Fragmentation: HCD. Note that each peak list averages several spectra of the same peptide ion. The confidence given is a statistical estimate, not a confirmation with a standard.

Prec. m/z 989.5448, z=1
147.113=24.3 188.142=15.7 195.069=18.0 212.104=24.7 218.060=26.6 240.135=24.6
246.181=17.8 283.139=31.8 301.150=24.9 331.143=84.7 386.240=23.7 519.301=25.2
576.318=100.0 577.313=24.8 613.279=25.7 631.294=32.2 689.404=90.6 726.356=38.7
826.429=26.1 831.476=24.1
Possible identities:
1. GTAALGC[+57.0215]LVK - 0.99
Mods: carbamidomethylation on C7
Theoretical neutral mass: 988.5376 Da
Explained intensity: 77%
Bonds covered: 7 of 9
Order taken from the database: G1-T2
Fragment ions:
147.113=24.3 [y(1)] 188.142=15.7 [unassigned] 195.069=18.0 [unassigned] 212.104=24.7 [unassigned] 218.060=26.6 [int. GC[+57.0215]] 240.135=24.6 [unassigned]
246.181=17.8 [y(2)] 283.139=31.8 [unassigned] 301.150=24.9 [b(4)] 331.143=84.7 [int. LGC[+57.0215]] 386.240=23.7 [unassigned] 519.301=25.2 [y(4)]
576.318=100.0 [y(5)] 577.313=24.8 [y(5) iso1] 613.279=25.7 [b(7)-H2O] 631.294=32.2 [b(7)] 689.404=90.6 [y(6)] 726.356=38.7 [b(8)-H2O]
826.429=26.1 [unassigned] 831.476=24.1 [y(8)]